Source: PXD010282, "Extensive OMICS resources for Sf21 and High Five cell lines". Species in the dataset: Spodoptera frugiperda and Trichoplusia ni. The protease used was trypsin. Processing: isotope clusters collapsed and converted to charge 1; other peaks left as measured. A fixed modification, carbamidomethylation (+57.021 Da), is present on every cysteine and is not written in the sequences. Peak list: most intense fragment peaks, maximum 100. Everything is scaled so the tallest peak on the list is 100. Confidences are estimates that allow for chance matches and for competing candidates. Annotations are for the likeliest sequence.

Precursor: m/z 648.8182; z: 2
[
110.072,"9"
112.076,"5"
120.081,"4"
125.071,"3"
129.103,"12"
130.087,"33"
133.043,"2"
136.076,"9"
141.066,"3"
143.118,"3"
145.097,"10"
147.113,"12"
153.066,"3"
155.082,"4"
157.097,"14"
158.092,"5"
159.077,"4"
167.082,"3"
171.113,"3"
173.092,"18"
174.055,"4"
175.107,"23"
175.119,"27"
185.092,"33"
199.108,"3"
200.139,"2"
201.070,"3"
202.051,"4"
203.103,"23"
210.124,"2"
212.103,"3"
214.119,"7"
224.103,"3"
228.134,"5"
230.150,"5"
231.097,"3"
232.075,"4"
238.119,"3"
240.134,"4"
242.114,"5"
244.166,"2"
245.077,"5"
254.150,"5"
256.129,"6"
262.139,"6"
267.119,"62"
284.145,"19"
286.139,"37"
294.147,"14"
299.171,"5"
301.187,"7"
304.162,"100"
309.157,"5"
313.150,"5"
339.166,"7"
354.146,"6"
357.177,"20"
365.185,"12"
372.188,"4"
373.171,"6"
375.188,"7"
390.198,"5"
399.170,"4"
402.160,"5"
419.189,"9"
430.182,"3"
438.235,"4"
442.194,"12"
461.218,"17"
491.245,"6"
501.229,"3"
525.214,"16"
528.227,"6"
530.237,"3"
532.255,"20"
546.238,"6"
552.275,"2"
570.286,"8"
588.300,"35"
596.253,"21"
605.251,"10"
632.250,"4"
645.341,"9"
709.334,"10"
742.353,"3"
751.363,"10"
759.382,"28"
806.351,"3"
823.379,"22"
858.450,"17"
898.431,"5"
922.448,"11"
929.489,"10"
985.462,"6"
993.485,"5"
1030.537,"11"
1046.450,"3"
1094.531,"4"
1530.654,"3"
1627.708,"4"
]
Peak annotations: {"y1 +K": 147.113, "y2 +M[Oxidation]": 294.147, "y3 +A": 365.185, "y4 +C": 525.214, "y5 +A": 596.253, "y6 +L": 709.334, "y7 +N": 823.379, "y8 +V": 922.448, "y9 +A": 993.485, "y10 +T": 1094.531, "b2 +TT": 203.103, "b4 +TA": 375.188, "b6 +VN": 588.300, "y1-H2O": 129.103, "y1-NH3": 130.087, "y2-CH4SO": 230.150, "y3-CH4SO": 301.187, "y4-CH4SO": 461.218, "y5-CH4SO": 532.255, "y6-CH4SO": 645.341, "y7-CH4SO": 759.382, "y7-NH3": 806.351, "y8-CH4SO": 858.450, "y9-CH4SO": 929.489, "y10-CH4SO": 1030.537, "b2-H2O": 185.092, "b3-H2O": 286.139, "b4-H2O": 357.177, "b6-H2O": 570.286, "a2": 175.107, "internal NLA": 299.171, "imm(C(cam))": 133.043}
Hits: {"TTTAVNLACAM[Oxidation]K": "99%"}
Theoretical neutral mass: 1295.6214 Da
Mass error: +0.4 ppm
Explained intensity: 48%